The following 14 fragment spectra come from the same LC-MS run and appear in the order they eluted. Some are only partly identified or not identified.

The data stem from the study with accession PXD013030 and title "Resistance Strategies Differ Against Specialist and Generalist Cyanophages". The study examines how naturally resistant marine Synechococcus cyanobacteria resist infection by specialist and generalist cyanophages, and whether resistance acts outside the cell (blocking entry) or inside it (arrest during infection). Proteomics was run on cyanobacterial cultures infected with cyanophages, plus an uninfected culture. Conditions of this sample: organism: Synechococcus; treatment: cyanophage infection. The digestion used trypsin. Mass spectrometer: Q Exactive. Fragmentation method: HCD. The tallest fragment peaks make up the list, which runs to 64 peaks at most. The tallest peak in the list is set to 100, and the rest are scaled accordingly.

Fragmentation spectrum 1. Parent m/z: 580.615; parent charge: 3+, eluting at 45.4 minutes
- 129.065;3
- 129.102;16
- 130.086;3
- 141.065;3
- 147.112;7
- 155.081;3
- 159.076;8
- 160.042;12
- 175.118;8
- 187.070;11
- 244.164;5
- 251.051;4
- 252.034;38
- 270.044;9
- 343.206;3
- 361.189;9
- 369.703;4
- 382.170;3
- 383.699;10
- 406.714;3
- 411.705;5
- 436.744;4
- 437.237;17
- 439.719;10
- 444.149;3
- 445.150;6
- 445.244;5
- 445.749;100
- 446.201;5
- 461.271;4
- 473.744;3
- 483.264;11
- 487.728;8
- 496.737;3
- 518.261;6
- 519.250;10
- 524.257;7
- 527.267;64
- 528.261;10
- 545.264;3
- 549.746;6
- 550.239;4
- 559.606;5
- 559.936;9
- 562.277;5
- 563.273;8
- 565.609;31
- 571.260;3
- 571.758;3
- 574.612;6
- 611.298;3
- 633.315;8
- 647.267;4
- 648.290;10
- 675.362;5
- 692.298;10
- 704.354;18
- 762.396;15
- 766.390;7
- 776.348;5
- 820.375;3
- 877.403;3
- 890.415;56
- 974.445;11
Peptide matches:
  TRHEK(glut)PTQEGETGR [about even]
Annotation:
  175.12 y1
  383.70 b5 2+
  473.74 b7-H2O 2+
  487.73 y9 2+
  519.25 y5
  524.26 b4
  574.61 precursor-H2O 3+
  611.30 b9 2+
  648.29 y6
  766.39 b5
  776.35 y7
  877.40 y8
  974.45 y9

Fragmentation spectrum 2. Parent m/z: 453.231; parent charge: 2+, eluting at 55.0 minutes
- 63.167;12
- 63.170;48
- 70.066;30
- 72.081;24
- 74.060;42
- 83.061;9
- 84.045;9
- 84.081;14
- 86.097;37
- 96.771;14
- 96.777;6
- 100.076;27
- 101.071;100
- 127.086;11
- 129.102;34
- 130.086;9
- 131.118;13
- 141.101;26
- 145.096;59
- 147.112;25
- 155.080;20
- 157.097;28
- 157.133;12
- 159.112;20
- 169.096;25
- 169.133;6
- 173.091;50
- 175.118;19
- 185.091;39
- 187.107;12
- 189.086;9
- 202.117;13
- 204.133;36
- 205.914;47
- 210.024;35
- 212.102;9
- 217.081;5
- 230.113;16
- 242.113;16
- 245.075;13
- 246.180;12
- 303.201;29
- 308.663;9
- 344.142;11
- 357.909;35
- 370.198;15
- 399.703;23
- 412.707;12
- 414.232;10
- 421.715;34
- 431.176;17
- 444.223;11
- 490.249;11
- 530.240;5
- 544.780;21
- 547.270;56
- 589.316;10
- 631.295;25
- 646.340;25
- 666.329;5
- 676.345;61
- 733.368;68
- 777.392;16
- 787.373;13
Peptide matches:
  ATSVDE(cam)VK [about even]
  ATSVDEVK(cam) [less likely]
Annotation for the first candidate:
  72.08 immonium V
  74.06 immonium T
  84.08 immonium K-NH3
  129.10 y1-H2O
  130.09 y1-NH3
  145.10 a2
  147.11 y1
  155.08 b2-H2O
  173.09 b2
  242.11 b3-H2O
  246.18 y2
  414.23 y3-H2O
  444.22 precursor-H2O 2+
  530.24 y4-NH3
  547.27 y4
  646.34 y5
  733.37 y6

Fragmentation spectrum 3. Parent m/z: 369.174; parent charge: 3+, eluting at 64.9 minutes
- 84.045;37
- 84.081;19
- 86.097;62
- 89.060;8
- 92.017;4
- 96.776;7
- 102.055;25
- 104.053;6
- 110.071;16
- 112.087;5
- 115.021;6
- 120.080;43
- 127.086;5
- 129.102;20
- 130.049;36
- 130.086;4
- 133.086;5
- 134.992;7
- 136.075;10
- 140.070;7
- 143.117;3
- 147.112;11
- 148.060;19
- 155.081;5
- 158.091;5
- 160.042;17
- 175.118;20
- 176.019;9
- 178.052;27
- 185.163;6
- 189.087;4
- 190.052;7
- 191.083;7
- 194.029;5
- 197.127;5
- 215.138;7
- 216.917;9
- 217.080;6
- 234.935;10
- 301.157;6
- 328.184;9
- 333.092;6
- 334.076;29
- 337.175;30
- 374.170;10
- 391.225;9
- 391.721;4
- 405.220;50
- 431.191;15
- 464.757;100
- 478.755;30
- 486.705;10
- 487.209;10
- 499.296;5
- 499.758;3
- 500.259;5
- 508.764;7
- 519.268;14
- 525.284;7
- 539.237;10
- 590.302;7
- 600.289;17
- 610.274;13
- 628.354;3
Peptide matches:
  LEGGHAC(cam)GFR via the M+2 peak [highly likely]
Annotation:
  84.05 immonium E-H2O
  86.10 immonium L/I
  102.06 immonium E
  110.07 immonium H
  112.09 immonium R-NH3
  120.08 immonium F
  158.09 y1-NH3
  175.12 y1
  215.14 a2
  374.17 y6 2+
  431.19 y8 2+
  486.71 y9-H2O 2+
  487.21 y9-H2O 2+ isotope
  539.24 y4
  610.27 y5

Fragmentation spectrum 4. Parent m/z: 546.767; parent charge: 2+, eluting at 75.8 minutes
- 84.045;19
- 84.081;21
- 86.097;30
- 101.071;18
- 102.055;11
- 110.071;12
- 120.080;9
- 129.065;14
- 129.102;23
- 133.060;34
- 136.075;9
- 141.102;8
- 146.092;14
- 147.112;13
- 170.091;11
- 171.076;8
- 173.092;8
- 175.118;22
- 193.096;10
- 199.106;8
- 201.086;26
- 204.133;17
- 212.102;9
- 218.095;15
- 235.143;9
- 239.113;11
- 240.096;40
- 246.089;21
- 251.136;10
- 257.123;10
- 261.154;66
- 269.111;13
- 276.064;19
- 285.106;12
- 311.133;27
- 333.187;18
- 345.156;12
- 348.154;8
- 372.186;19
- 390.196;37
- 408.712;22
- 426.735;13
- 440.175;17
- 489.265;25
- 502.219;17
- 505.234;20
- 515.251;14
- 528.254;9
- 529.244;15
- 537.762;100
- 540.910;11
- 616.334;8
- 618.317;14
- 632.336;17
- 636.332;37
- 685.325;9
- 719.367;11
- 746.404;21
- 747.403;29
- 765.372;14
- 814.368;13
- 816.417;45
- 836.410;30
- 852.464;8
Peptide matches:
  QQAEFVE(cam)GK [about even]
  QQAEFVEGK(cam) [less likely]
Annotation for the first candidate:
  84.05 immonium E-H2O
  84.08 immonium K-NH3
  101.07 a1
  102.06 immonium E
  120.08 immonium F
  129.10 y1-H2O
  147.11 y1
  204.13 y2
  239.11 b2-H2O
  240.10 b2-NH3
  257.12 b2
  311.13 b3-NH3
  348.15 internal AEF
  372.19 y3-H2O
  390.20 y3
  440.18 b4-NH3
  489.27 y4
  537.76 precursor-H2O 2+
  618.32 y5-H2O
  636.33 y5
  685.33 b6-H2O
  765.37 y6
  836.41 y7

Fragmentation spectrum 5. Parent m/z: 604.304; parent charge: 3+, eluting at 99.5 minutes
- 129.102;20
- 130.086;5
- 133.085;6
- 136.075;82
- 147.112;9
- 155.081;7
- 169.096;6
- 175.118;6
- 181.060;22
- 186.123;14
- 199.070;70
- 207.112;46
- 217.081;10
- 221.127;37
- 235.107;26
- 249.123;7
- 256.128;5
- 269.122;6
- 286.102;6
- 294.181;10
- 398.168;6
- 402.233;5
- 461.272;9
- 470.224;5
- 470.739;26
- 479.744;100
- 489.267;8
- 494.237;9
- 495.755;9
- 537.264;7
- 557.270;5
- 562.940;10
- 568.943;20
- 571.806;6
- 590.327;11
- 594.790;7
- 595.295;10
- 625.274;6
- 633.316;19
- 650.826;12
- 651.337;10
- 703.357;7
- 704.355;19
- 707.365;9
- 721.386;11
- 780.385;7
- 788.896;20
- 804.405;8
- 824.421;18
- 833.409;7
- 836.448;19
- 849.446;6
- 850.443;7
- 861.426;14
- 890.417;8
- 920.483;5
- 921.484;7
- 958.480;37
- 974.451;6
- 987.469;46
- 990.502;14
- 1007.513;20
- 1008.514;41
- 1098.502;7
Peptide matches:
  YAYLK(cam)QPGEAGDSQVK [more likely than not]
Annotation:
  129.10 y1-H2O
  130.09 y1-NH3
  136.08 immonium Y
  147.11 y1
  207.11 a2
  235.11 b2
  398.17 b3
  461.27 y4
  494.24 y10 2+
  590.33 internal YLK(cam)Q
  633.32 y6
  650.83 y12 2+
  704.36 y7
  707.37 y13 2+
  780.39 y14-NH3 2+
  788.90 y14 2+
  824.42 b6
  890.42 y9
  921.48 b7
  987.47 y10
  1098.50 y11-NH3

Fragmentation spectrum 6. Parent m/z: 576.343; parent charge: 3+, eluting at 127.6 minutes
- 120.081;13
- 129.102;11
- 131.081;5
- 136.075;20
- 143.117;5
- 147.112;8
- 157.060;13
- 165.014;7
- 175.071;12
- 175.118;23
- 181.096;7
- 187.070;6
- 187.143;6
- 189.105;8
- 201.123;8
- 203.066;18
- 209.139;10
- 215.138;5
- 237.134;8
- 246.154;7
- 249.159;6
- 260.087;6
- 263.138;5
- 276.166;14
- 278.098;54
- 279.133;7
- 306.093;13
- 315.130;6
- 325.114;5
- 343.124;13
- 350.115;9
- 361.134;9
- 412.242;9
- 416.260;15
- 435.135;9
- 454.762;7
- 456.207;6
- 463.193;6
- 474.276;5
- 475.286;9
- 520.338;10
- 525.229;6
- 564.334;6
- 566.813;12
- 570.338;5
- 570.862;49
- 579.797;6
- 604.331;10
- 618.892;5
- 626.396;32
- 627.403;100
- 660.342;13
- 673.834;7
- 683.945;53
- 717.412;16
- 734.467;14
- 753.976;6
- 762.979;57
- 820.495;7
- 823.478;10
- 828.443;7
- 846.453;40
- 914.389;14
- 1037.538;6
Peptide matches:
  SDGTILTIK(cam)RPITVR [more likely than not]
Annotation:
  175.07 a2
  175.12 y1
  187.14 internal TI-CO
  201.12 internal TV
  203.07 b2
  215.14 internal TI
  260.09 b3
  343.12 b4-H2O
  361.13 b4
  456.21 b5-H2O
  520.34 y8 2+
  570.34 precursor-H2O 3+
  570.86 y9 2+
  618.89 y10-NH3 2+
  627.40 y10 2+
  683.95 y11 2+
  734.47 y12 2+
  753.98 y13-H2O 2+
  762.98 y13 2+
  820.50 y14 2+

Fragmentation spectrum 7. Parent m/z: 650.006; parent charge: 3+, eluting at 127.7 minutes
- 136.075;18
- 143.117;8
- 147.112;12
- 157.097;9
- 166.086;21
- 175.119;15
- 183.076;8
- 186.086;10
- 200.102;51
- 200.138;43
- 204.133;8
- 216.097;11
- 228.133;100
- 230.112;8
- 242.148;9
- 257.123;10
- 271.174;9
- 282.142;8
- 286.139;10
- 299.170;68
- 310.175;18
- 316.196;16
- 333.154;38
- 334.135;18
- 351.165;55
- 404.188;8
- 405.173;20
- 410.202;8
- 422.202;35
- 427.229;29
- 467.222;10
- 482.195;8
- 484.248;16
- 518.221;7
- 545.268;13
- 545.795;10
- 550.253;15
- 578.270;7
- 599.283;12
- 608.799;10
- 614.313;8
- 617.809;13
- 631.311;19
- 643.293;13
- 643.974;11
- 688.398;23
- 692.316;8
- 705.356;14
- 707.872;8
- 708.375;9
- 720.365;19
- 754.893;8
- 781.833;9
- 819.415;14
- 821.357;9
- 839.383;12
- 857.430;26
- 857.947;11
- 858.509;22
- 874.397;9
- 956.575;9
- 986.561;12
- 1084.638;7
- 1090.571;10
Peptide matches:
  RIYATDHPDQVLVEYK via the M+1 peak [more likely than not]
Annotation:
  136.08 immonium Y
  147.11 y1
  310.18 y2
  545.80 y9 2+
  599.28 b10 2+
  705.36 b12 2+
  720.37 b6
  754.89 b13 2+
  819.42 b14 2+
  857.43 b7
  1090.57 y9

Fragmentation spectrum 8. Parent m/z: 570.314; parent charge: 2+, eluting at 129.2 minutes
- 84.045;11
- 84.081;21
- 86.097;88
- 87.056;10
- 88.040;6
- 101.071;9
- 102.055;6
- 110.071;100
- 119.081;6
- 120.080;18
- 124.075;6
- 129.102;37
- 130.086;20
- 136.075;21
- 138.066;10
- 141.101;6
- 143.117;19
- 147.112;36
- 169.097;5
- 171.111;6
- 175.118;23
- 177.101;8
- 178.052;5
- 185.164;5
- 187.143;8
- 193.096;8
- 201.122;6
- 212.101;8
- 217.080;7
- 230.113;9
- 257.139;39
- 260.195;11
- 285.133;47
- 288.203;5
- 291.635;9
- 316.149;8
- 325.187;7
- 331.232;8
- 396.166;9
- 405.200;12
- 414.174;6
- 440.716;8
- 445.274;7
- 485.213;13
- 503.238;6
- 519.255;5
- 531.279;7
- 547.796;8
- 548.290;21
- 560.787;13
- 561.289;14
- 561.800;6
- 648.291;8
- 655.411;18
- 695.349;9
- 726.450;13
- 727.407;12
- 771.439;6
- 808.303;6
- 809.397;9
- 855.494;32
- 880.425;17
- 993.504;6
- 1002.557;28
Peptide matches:
  HFEAPLNALK [almost certain]
Annotation:
  84.05 immonium E-H2O
  84.08 immonium K-NH3
  86.10 immonium L/I
  87.06 immonium N
  102.06 immonium E
  110.07 immonium H
  120.08 immonium F
  129.10 y1-H2O
  130.09 y1-NH3
  141.10 internal AP-CO
  147.11 y1
  169.10 internal AP
  257.14 a2
  260.20 y2
  285.13 b2
  291.64 b5 2+
  325.19 internal PLN
  331.23 y3
  396.17 b3-H2O
  405.20 b7 2+
  414.17 b3
  440.72 b8 2+
  445.27 y4
  485.21 b4
  561.80 precursor-NH3 2+
  655.41 y6
  695.35 b6
  726.45 y7
  809.40 b7
  855.49 y8
  880.43 b8
  993.50 b9
  1002.56 y9

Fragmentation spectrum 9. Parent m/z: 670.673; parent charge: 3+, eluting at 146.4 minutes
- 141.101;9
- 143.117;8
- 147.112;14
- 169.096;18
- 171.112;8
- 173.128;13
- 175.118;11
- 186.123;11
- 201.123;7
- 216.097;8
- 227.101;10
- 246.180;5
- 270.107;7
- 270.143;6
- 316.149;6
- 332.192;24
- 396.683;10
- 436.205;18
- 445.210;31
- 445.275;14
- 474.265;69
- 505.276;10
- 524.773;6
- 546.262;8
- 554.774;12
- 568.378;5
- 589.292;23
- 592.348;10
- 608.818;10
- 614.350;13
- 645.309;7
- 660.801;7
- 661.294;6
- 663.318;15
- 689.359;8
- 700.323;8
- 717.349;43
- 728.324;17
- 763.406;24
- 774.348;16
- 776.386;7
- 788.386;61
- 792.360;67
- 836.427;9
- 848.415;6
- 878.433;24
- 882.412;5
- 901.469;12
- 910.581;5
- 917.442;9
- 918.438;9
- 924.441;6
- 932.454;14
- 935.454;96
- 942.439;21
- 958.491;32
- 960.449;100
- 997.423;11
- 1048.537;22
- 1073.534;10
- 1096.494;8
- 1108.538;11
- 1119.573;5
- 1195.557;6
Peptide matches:
  ATK(cm)FPSFSQGLAQDPTTR [less likely]
Annotation:
  175.12 y1
  474.27 y4
  546.26 b10-H2O 2+
  589.29 y5
  700.32 y6-NH3
  717.35 y6
  788.39 y7
  901.47 y8
  918.44 b17 2+
  924.44 b8
  958.49 y9

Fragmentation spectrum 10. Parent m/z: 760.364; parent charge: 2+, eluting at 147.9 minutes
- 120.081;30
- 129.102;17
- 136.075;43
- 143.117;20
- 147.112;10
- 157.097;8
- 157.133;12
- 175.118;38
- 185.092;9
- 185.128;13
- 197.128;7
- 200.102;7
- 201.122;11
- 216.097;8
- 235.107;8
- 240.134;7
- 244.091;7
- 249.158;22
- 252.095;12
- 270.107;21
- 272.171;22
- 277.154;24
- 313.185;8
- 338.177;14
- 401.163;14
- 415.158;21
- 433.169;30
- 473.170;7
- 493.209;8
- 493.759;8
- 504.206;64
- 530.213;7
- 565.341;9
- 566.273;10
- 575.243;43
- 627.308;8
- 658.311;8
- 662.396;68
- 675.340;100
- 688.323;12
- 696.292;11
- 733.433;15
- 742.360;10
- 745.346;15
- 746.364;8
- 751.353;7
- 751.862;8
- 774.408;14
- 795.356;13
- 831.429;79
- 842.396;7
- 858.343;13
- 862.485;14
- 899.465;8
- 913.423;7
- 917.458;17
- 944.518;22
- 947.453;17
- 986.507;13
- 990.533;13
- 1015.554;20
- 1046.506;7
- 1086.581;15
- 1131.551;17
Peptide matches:
  PSTDEQEAPPPVPR [highly likely]
Annotation:
  157.10 a2
  175.12 y1
  185.09 b2
  272.17 y2
  401.16 b4
  530.21 b5
  565.34 y5
  662.40 y6
  733.43 y7
  751.86 precursor-NH3 2+
  858.34 b8
  990.53 y9

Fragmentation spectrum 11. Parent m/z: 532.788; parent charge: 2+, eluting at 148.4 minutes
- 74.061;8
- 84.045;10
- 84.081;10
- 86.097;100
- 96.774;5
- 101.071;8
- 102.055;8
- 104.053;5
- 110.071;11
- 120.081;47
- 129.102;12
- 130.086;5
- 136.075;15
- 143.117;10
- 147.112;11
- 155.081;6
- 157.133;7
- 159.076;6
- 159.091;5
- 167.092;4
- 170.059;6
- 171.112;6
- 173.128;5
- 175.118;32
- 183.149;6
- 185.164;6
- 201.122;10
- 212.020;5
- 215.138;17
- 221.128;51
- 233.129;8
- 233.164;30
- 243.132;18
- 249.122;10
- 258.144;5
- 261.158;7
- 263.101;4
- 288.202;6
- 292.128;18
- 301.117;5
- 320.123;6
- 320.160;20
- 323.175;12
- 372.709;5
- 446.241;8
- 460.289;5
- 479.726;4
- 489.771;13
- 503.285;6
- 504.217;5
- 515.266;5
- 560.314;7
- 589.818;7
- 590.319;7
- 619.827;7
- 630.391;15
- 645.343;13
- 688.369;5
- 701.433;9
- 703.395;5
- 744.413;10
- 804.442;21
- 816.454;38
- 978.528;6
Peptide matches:
  TFN(deam)AGLATLR [almost certain]
Annotation:
  74.06 a1
  86.10 immonium L/I
  120.08 immonium F
  143.12 internal GL-CO
  171.11 internal GL
  175.12 y1
  215.14 internal TL
  221.13 a2
  249.12 b2
  263.10 internal FN(deam)
  288.20 y2
  460.29 y4
  630.39 y6
  701.43 y7
  816.45 y8

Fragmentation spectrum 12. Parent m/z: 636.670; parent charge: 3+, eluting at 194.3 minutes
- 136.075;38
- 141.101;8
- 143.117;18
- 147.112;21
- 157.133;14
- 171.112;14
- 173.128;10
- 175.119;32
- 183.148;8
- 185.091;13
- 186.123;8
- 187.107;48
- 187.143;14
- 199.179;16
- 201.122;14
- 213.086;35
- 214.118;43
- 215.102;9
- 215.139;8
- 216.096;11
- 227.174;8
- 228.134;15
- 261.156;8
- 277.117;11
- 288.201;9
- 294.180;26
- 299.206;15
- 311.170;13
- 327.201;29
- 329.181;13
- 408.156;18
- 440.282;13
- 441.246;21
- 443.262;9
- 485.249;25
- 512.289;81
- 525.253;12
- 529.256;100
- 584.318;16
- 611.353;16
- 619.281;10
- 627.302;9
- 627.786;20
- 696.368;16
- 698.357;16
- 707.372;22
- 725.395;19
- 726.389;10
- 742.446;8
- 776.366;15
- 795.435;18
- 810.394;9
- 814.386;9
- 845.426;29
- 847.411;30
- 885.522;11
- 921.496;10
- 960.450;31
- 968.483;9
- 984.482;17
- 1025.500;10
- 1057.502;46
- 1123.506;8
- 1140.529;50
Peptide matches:
  GGVIINTLN(deam)GDQNVAFFK [highly likely]
Annotation:
  147.11 y1
  186.12 a3
  214.12 b3
  294.18 y2
  299.21 a4
  311.17 internal INT-H2O
  327.20 b4
  329.18 internal INT
  440.28 b5
  441.25 y3
  512.29 y4
  611.35 y5
  725.40 y6
  968.48 y8
  1025.50 y9
  1123.51 y10-NH3
  1140.53 y10

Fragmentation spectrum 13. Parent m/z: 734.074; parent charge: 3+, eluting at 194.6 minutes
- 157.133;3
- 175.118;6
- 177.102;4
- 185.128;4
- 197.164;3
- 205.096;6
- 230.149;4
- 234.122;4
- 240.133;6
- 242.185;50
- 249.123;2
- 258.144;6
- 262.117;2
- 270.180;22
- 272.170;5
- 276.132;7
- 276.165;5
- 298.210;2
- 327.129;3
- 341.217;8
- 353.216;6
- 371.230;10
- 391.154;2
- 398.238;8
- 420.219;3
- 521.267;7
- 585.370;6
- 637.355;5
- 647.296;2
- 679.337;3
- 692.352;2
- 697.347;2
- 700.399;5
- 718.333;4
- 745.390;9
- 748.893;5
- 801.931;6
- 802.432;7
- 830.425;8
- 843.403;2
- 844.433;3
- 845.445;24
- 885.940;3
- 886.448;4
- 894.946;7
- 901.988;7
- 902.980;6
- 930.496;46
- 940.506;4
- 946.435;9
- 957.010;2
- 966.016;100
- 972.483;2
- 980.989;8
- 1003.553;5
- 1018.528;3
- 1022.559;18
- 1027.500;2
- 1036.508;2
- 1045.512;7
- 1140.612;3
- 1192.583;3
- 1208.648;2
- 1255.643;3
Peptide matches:
  (cam)-VLAGLSISEVRPINFAAETR [more likely than not]
Annotation:
  157.13 internal LA-CO
  175.12 y1
  185.13 internal LA
  234.12 internal NF-CO
  240.13 internal GLS-H2O
  242.19 a2
  258.14 internal GLS
  262.12 internal NF
  270.18 b2
  276.17 y2
  341.22 b3
  371.23 internal GLSI
  398.24 b4
  637.36 y11 2+
  745.39 y13 2+
  801.93 y14 2+
  802.43 y14 2+ isotope
  845.45 y15 2+
  901.99 y16 2+
  930.50 y17 2+
  957.01 y18-H2O 2+
  966.02 y18 2+
  1018.53 y9
  1022.56 y19 2+

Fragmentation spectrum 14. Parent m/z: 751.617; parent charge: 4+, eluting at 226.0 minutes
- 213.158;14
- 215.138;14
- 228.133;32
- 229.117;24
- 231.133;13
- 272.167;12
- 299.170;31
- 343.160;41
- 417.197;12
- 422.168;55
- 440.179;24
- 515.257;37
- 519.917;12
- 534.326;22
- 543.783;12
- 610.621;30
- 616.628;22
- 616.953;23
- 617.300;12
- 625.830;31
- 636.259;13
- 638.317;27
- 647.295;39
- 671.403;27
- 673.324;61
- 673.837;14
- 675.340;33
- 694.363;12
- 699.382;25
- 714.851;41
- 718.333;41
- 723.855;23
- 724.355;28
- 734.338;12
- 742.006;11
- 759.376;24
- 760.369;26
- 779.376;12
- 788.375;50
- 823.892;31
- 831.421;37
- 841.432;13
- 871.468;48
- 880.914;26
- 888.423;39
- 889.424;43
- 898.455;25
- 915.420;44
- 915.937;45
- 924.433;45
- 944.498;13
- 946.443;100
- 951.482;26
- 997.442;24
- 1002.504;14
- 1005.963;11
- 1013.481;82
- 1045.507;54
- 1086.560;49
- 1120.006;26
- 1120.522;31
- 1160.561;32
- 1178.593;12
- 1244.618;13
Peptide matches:
  HIK(cam)SNHGLSGDAATEANSYIDYAINALT [less likely]
  HIKSNH(cam)GLSGDAATEANSYIDYAINALT [less likely]
  H(cam)IKSNHGLSGDAATEANSYIDYAINALT [less likely]
  (cam)-HIKSNHGLSGDAATEANSYIDYAINALT [less likely]
Annotation for the first candidate:
  215.14 y2-H2O
  299.17 internal AIN
  616.63 b18 3+
  673.32 b13 2+
  714.85 b14-H2O 2+
  723.86 b14 2+
  724.36 b14 2+ isotope
  779.38 b15-H2O 2+
  788.38 b15 2+
  823.89 b16 2+
  831.42 b7
  880.91 b17 2+
  915.42 b18-H2O 2+
  915.94 b18-NH3 2+
  924.43 b18 2+
  944.50 b8
  997.44 b19-NH3 2+
  1005.96 b19 2+
  1120.01 b21 2+